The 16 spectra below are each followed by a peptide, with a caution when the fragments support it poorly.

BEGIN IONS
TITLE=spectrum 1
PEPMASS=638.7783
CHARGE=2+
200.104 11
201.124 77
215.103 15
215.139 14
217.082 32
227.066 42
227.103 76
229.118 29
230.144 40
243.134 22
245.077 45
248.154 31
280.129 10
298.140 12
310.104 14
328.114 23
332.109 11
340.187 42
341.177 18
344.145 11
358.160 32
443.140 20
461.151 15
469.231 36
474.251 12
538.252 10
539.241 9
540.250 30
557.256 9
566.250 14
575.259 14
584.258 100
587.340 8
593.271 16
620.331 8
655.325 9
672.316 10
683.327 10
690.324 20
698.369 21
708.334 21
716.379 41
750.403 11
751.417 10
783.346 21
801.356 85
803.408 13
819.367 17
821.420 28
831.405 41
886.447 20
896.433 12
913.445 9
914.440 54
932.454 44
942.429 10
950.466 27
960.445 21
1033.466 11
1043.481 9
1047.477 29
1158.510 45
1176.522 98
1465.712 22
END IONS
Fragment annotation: 229.118 -> b2, 358.160 -> b3, 708.334 -> y6-H3PO4, 821.420 -> y7-H3PO4, 950.466 -> y8-H3PO4, 201.124 -> a2
Suggested sequence: DIEIS(ph)TEEEK(+4)
Posterior probability: 0.35
Also possible: DIEIST(ph)EEEK(+4) (confidence 0.10); anything else (confidence 0.55)

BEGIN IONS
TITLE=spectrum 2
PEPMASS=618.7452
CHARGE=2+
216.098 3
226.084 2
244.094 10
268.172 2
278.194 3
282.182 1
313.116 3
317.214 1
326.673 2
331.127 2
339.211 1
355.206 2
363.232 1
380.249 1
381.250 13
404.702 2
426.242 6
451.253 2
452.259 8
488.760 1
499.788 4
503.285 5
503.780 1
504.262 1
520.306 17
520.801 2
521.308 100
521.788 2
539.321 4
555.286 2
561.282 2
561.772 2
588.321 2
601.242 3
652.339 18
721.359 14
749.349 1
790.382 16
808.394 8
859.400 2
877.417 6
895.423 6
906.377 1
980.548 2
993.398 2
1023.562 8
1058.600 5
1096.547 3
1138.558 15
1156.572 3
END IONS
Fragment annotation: 268.172 -> y2, 339.211 -> y3, 426.242 -> y4, 555.286 -> y5, 652.339 -> y6, 326.673 -> y6++, 906.377 -> y8, 993.398 -> y9, 244.094 -> b3, 331.127 -> b4, 721.359 -> y7-H3PO4, 808.394 -> y8-H3PO4, 404.702 -> y8-H3PO4++, 895.423 -> y9-H3PO4, 226.084 -> b3-H2O, 313.116 -> b4-H2O, 216.098 -> a3
Suggested sequence: DGASSS(ph)PESASR(+6)
Posterior probability: 0.95
Formula: C37[13C]6H72N15O25P
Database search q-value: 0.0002
Species: Homo sapiens

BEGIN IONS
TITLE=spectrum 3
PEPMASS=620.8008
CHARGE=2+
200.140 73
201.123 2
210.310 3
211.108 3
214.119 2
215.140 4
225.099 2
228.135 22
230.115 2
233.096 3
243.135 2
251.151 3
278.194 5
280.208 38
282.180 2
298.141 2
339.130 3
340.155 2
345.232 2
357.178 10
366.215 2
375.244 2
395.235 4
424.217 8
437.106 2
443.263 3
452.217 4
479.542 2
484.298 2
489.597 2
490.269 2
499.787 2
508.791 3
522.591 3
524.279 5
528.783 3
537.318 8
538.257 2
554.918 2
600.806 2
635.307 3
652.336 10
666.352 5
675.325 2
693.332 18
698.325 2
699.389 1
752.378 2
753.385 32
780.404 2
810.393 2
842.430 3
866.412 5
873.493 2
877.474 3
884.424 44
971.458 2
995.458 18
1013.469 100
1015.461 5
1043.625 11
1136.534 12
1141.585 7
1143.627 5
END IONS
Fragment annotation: 280.208 -> y2, 395.235 -> y3, 524.279 -> y4, 652.336 -> y5, 753.385 -> y6, 884.424 -> y7, 1013.469 -> y8, 228.135 -> b2, 357.178 -> b3, 635.307 -> y5-NH3, 866.412 -> y7-H2O, 995.458 -> y8-H2O, 211.108 -> b2-NH3, 340.155 -> b3-NH3, 200.140 -> a2, 215.140 -> internal IE-CO, 230.115 -> internal TQ, 233.096 -> internal MT, 243.135 -> internal IE
Suggested sequence: NIEMTQEDVR(+6)
Posterior probability: 0.99
Formula: C43[13C]6H83N15O20S
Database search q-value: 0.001
Species: Homo sapiens

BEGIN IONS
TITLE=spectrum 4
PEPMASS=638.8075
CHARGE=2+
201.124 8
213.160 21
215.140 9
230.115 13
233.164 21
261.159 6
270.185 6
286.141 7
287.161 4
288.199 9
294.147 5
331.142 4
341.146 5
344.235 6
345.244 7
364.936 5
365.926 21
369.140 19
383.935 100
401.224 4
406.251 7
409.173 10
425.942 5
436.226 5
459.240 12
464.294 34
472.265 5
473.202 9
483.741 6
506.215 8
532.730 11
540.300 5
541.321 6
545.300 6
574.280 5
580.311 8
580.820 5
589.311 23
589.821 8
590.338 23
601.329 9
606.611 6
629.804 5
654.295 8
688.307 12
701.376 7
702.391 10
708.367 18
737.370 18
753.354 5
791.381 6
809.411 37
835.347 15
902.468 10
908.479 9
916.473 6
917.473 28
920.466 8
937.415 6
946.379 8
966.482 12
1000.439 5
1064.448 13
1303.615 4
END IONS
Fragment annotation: 464.294 -> y4, 688.307 -> y6, 835.347 -> y7, 1064.448 -> y9, 532.730 -> y9++, 213.160 -> b2, 589.311 -> b5, 590.338 -> y6-H3PO4, 737.370 -> y7-H3PO4, 409.173 -> y7-H2O++, 946.379 -> y8-NH3, 473.202 -> y8-H2O++, 966.482 -> y9-H3PO4, 483.741 -> y9-H3PO4++, 589.821 -> precursor-H3PO4++, 629.804 -> precursor-H2O++
Suggested sequence: VLTQM(ox)GS(ph)PSVR(+6)
Posterior probability: 0.60
Also possible: anything else (confidence 0.40)

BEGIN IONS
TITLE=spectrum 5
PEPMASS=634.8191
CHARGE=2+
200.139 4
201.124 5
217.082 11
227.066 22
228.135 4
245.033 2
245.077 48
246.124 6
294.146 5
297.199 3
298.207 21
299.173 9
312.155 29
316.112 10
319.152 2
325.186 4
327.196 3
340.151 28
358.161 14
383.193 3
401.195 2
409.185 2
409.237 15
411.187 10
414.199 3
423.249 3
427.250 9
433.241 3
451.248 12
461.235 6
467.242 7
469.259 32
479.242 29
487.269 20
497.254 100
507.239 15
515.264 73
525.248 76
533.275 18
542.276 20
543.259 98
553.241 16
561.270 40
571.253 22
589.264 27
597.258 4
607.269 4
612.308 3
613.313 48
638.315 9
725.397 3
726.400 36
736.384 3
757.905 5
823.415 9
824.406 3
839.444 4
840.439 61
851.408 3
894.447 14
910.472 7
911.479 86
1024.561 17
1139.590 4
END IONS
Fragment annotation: 298.207 -> y2, 427.250 -> y3, 542.276 -> y4, 613.313 -> y5, 726.400 -> y6, 840.439 -> y7, 911.479 -> y8, 1024.561 -> y9, 1139.590 -> y10, 245.077 -> b2, 358.161 -> b3, 409.237 -> y3-H2O, 525.248 -> y4-NH3, 823.415 -> y7-NH3, 894.447 -> y8-NH3, 227.066 -> b2-H2O, 340.151 -> b3-H2O, 411.187 -> b4-H2O, 638.315 -> b6-H2O, 217.082 -> a2, 200.139 -> internal NL-CO, 228.135 -> internal NL, 299.173 -> internal IAN, 316.112 -> internal ADE, 414.199 -> internal DIAN
Suggested sequence: EDIANLADEFK(+4)
Posterior probability: 0.99
Formula: C55H81[2H]4N13O21
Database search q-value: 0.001
Species: Homo sapiens

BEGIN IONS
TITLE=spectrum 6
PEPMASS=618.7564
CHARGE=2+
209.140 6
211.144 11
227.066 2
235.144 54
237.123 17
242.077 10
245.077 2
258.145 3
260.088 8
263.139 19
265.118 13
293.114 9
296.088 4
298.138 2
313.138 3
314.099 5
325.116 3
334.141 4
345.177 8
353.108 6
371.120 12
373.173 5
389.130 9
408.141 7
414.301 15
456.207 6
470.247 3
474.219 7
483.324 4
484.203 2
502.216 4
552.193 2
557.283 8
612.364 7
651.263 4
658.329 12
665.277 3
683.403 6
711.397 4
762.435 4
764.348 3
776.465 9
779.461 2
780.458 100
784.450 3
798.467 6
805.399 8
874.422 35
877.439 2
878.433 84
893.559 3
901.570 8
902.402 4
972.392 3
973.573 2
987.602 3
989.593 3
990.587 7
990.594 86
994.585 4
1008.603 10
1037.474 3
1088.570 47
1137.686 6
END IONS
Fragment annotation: 470.247 -> y4, 557.283 -> y5, 658.329 -> y6, 805.399 -> y7, 972.392 -> y8, 265.118 -> b2, 874.422 -> y8-H3PO4, 1037.474 -> y9-H3PO4, 334.141 -> b3-H3PO4, 237.123 -> a2
Suggested sequence: TYS(ph)FTSAMSR(+6)
Posterior probability: 0.90
Formula: C43[13C]6H76N13O20PS
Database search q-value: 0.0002
Species: Homo sapiens

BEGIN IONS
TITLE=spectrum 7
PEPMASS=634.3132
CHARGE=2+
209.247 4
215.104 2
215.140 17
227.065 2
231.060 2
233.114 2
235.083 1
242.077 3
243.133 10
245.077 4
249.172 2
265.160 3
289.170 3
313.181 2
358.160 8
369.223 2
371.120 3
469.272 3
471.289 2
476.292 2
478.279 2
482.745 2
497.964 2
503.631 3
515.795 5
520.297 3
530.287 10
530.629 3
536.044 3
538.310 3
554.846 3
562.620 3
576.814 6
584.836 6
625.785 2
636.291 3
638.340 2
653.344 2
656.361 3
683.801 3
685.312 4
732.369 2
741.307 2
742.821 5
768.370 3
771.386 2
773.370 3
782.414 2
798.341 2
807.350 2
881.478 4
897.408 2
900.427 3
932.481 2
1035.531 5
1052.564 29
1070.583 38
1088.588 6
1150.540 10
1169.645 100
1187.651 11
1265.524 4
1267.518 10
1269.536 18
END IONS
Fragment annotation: 233.114 -> y2, 782.414 -> y8, 881.478 -> y9, 482.745 -> b9++, 1035.531 -> b10, 1150.540 -> b11, 215.104 -> y2-H2O, 289.170 -> b3-H3PO4, 469.272 -> b10-H3PO4++, 1052.564 -> b11-H3PO4
Suggested sequence: R(+6)GS(ph)VR(+6)GTSAADV
Posterior probability: 0.70
Also possible: anything else (confidence 0.30)

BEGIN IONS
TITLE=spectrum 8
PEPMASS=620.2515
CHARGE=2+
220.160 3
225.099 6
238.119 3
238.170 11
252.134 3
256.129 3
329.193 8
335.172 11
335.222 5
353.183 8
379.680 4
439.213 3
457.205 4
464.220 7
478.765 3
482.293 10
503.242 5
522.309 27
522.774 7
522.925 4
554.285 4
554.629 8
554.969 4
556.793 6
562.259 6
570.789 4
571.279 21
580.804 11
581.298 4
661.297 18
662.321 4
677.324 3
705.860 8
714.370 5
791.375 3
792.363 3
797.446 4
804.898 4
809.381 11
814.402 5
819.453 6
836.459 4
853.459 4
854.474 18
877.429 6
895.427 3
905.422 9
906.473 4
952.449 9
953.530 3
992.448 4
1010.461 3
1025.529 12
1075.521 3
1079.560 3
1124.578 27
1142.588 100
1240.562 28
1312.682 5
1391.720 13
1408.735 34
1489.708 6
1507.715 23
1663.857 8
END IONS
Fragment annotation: -
Suggested sequence: not identified

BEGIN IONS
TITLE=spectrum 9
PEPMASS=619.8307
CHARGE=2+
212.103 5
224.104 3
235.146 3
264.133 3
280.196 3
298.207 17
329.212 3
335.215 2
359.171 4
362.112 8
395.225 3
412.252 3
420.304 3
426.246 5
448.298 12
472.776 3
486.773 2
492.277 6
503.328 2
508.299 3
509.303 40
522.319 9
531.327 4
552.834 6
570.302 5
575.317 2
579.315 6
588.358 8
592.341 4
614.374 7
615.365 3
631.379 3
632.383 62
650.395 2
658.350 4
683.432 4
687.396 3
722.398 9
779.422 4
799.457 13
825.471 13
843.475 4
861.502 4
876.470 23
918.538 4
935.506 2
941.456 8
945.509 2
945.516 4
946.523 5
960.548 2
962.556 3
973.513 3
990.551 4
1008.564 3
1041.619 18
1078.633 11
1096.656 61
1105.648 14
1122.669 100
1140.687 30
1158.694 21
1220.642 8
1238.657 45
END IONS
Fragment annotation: 298.207 -> y2, 412.252 -> y3, 509.303 -> y4, 335.215 -> b3, 448.298 -> b4, 941.456 -> b8, 280.196 -> y2-H2O, 395.225 -> y3-NH3, 492.277 -> y4-NH3, 592.341 -> y5-H3PO4, 632.383 -> b6-H3PO4, 843.475 -> b8-H3PO4, 990.551 -> b9-H3PO4, 420.304 -> a4, 1238.657 -> precursor, 359.171 -> internal PNF
Suggested sequence: R(+6)TAITT(ph)PNFK(+4)
Posterior probability: 0.65
Also possible: R(+6)TAIT(ph)TPNFK(+4) (confidence 0.35)
Species: Homo sapiens

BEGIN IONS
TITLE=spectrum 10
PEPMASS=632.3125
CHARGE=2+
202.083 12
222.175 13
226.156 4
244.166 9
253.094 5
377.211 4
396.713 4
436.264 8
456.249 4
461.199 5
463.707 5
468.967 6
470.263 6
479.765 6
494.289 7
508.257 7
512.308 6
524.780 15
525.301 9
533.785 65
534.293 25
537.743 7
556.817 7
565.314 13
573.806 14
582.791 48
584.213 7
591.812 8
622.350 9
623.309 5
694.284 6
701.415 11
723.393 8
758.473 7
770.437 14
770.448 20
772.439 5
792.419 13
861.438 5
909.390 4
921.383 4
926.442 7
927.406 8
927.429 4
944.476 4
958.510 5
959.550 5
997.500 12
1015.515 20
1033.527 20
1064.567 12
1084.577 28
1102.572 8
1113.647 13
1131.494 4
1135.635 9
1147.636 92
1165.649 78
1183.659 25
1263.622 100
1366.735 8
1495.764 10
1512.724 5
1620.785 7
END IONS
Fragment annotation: 222.175 -> y2, 494.289 -> y5, 622.350 -> y7, 723.393 -> y8, 537.743 -> y11++, 1131.494 -> y12, 792.419 -> y9-H3PO4, 396.713 -> y9-H3PO4++, 1033.527 -> y12-H3PO4, 944.476 -> b11-H3PO4, 1015.515 -> b12-H3PO4, 508.257 -> b12-H3PO4++, 623.309 -> precursor-H2O++, 1263.622 -> precursor
Suggested sequence: K(+4)GPSS(ph)TGASGQAK(+4)
Posterior probability: 0.70
Also possible: K(+4)GPS(ph)STGASGQAK(+4) (confidence 0.15); anything else (confidence 0.15)
Species: Homo sapiens

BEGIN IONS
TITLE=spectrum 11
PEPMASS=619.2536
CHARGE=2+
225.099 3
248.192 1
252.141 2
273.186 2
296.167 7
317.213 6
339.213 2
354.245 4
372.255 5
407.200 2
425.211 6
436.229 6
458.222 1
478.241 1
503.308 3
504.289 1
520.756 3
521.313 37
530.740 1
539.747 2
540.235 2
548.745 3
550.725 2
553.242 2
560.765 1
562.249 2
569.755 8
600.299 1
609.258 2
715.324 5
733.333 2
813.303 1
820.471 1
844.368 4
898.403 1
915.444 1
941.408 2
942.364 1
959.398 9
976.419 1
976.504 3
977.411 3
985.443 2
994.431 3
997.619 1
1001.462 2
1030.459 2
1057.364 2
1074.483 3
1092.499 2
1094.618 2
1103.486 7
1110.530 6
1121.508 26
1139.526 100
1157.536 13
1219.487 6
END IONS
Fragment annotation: 296.167 -> y2, 425.211 -> y3, 540.235 -> y4, 550.725 -> y9++, 225.099 -> b2, 813.303 -> b7, 1057.364 -> b9, 407.200 -> y3-H2O, 609.258 -> y5-H3PO4, 915.444 -> y8-H3PO4, 458.222 -> y8-H3PO4++, 600.299 -> b6-H3PO4, 715.324 -> b7-H3PO4, 844.368 -> b8-H3PO4, 959.398 -> b9-H3PO4
Suggested sequence: HSGSR(+6)S(ph)DEDR(+6)
Posterior probability: 0.55
Also possible: HSGS(ph)R(+6)SDEDR(+6) (confidence 0.35)
Species: Homo sapiens

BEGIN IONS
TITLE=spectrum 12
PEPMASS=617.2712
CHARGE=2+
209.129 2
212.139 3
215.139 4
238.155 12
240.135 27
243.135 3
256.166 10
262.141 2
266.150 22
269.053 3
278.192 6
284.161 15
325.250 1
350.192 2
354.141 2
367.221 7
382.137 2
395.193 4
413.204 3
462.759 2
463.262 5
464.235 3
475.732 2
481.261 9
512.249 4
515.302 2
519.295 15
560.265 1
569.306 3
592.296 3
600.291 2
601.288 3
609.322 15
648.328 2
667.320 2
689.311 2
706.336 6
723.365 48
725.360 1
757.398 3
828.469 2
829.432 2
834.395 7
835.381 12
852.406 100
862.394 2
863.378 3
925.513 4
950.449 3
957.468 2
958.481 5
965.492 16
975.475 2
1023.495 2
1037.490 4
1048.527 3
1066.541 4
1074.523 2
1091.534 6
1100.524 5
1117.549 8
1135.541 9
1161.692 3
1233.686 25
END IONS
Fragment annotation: 367.221 -> y2, 481.261 -> y3, 609.322 -> y4, 723.365 -> y5, 852.406 -> y6, 965.492 -> y7, 1066.541 -> y8, 269.053 -> b2, 382.137 -> b3, 350.192 -> y2-NH3, 464.235 -> y3-NH3, 592.296 -> y4-NH3, 706.336 -> y5-NH3, 834.395 -> y6-H2O, 835.381 -> y6-NH3, 1048.527 -> y8-H2O, 284.161 -> b3-H3PO4, 413.204 -> b4-H3PO4, 354.141 -> a3, 215.139 -> internal TL, 243.135 -> internal LE
Suggested sequence: S(ph)TLENQNWR(+6)
Posterior probability: 0.95
Formula: C42[13C]6H75N16O20P
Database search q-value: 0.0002
Species: Homo sapiens

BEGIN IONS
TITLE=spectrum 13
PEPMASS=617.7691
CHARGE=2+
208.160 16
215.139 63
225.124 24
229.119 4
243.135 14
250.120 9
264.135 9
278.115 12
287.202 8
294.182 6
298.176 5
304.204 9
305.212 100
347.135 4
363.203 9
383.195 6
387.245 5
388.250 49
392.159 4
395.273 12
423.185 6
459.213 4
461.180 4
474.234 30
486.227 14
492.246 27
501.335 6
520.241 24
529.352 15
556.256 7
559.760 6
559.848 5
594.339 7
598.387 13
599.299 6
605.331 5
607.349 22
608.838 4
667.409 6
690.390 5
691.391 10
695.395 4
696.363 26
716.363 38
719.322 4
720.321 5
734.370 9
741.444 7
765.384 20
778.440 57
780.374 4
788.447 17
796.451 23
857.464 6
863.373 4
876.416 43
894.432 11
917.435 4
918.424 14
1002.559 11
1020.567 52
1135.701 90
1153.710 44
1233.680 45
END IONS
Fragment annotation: 208.160 -> y2, 305.212 -> y3, 486.227 -> y4, 696.363 -> y6, 243.135 -> b2, 287.202 -> y3-H2O, 388.250 -> y4-H3PO4, 501.335 -> y5-H3PO4, 598.387 -> y6-H3PO4, 765.384 -> y7-H3PO4, 383.195 -> y7-H3PO4++, 894.432 -> y8-H3PO4, 225.124 -> b2-H2O, 215.139 -> a2, 392.159 -> internal PLT(ph)
Suggested sequence: ELES(ph)PLT(ph)PGK(+4)
Posterior probability: 0.99
Formula: C47H77[2H]4N11O23P2
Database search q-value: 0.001
Species: Homo sapiens

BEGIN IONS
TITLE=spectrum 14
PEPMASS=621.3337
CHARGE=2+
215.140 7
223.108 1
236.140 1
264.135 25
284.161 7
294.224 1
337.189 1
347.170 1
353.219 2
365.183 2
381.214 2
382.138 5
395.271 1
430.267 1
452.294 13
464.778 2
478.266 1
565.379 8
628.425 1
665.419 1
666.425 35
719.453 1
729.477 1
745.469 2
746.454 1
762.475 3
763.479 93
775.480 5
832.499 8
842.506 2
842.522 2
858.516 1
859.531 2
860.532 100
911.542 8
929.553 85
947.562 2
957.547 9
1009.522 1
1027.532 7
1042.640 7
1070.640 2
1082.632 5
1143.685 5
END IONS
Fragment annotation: 294.224 -> y2, 395.271 -> y3, 452.294 -> y4, 565.379 -> y5, 666.425 -> y6, 763.479 -> y7, 860.532 -> y8, 1027.532 -> y9, 215.140 -> b2, 382.138 -> b3, 745.469 -> y7-H2O, 746.454 -> y7-NH3, 842.522 -> y8-H2O, 929.553 -> y9-H3PO4, 1009.522 -> y9-H2O, 1042.640 -> y10-H3PO4, 284.161 -> b3-H3PO4, 381.214 -> b4-H3PO4, 478.266 -> b5-H3PO4
Suggested sequence: TIS(ph)PPTLGTLR(+6)
Posterior probability: 0.99
Formula: C45[13C]6H91N14O19P
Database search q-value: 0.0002
Species: Homo sapiens

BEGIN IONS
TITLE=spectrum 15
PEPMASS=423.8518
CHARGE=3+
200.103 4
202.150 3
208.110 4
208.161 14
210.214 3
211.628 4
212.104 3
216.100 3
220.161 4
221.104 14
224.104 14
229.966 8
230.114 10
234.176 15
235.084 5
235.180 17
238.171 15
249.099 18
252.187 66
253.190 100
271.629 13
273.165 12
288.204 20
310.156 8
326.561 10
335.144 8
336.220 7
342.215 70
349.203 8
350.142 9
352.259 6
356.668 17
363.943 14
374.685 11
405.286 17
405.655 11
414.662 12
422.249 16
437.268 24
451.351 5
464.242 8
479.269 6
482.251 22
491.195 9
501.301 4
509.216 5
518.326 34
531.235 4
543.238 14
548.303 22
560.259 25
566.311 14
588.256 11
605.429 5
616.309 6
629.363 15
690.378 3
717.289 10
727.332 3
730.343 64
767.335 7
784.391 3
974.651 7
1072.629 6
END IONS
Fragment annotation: 238.171 -> y2, 437.268 -> y4, 566.311 -> y5, 216.100 -> b2, 220.161 -> y2-H2O, 349.203 -> y3-NH3, 548.303 -> y5-H2O, 335.144 -> b3-H2O, 509.216 -> b5-H3PO4
Suggested sequence: TNHSS(ph)PEAQSK(+4)
Posterior probability: 0.55
Also possible: TNHS(ph)SPEAQSK(+4) (confidence 0.20); anything else (confidence 0.25)

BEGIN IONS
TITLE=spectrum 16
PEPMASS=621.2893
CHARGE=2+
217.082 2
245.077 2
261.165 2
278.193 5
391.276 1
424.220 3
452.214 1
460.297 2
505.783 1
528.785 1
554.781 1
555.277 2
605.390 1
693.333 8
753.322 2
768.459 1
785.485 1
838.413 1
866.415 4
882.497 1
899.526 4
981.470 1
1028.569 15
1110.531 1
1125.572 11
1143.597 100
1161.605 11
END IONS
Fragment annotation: 278.193 -> y2, 391.276 -> y3, 245.077 -> b2, 261.165 -> y2-NH3, 460.297 -> y4-H3PO4, 785.485 -> y6-H3PO4, 899.526 -> y7-H3PO4, 1028.569 -> y8-H3PO4, 554.781 -> y8-H2O++, 753.322 -> b6-H3PO4, 866.415 -> b7-H3PO4, 217.082 -> a2
Suggested sequence: DENYR(+6)S(ph)LPR(+6)
Posterior probability: 0.99
Formula: C36[13C]12H77N16O20P
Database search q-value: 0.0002
Species: Homo sapiens

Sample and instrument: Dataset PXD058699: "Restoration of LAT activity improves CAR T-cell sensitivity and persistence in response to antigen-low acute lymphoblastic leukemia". Source species: Homo sapiens. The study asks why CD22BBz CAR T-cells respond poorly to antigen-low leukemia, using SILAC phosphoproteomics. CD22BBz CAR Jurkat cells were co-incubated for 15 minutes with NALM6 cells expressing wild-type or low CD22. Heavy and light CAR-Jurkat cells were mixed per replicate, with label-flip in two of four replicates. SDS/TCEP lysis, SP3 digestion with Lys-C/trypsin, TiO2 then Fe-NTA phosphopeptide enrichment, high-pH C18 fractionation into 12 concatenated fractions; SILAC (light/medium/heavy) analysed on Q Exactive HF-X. Peptides were produced with trypsin as the protease. Mass spectrometer: Q Exactive HF-X. Peaks come from MaxQuant's processed lists, in which most multiply charged fragments are given as 1+.